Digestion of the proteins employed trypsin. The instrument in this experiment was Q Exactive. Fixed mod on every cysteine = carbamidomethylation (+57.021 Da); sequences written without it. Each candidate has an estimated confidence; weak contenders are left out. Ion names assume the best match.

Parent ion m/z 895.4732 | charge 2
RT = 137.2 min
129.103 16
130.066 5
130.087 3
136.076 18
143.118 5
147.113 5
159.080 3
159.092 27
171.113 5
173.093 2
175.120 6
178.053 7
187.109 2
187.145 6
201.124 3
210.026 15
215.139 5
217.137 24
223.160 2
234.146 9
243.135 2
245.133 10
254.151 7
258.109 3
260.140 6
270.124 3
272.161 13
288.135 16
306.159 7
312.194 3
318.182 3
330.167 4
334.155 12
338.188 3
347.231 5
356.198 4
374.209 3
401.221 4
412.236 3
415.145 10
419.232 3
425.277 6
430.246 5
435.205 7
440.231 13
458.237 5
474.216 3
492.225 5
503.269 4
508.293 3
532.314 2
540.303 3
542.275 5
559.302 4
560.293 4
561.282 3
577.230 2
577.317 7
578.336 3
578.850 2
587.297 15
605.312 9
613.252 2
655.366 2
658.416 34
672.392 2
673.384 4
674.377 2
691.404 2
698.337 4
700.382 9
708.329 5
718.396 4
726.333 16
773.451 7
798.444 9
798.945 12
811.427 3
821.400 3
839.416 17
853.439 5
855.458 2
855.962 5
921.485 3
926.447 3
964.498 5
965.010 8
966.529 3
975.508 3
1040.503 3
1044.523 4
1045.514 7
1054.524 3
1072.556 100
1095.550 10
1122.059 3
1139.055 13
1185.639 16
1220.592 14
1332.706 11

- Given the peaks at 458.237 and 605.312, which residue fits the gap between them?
  They sit 147.075 apart, and that matches phenylalanine (F) (residue mass 147.068).

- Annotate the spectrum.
  147.11	y1 +K
234.15	y2 +S
347.23	y3 +I
658.42	y6 +PTL
773.45	y7 +D
975.51	y9 +SD
1072.56	y10 +P
1185.64	y11 +I
1332.71	y12 +F
171.11	b2 +GL
272.16	b3 +T
458.24	b4 +W
605.31	b5 +F
718.40	b6 +I
129.10	y1-H2O
130.09	y1-NH3
254.15	b3-H2O
440.23	b4-H2O
587.30	b5-H2O
700.38	b6-H2O
143.12	a2
430.25	a4
577.32	a5
187.15	internal LT-CO
201.12	internal IS
215.14	internal LT
260.14	internal TW-CO
270.12	internal TW-H2O
288.14	internal TW
306.16	internal WF-CO
312.19	internal PTL
334.16	internal WF
401.22	internal LTW
415.15	internal PSDD
425.28	internal PTLI
435.21	internal TWF
613.25	internal PSDDPT
159.09	Imm-W

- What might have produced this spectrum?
  GLTWFIPSDDPTLISK
Match confidence: confident, 99%

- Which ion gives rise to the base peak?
  m/z 1072.556 is assigned as y10, that is, the last 10 residues (PSDDPTLISK), charge 1+.

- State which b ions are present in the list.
  b2, b3, b4, b5 and b6.

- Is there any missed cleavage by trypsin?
  None present.

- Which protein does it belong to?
  ATP-dependent zinc metalloprotease FTSH 2, chloroplastic (FTSH2, O80860), residues 518 to 533; it is shared, with other genes numbering 5.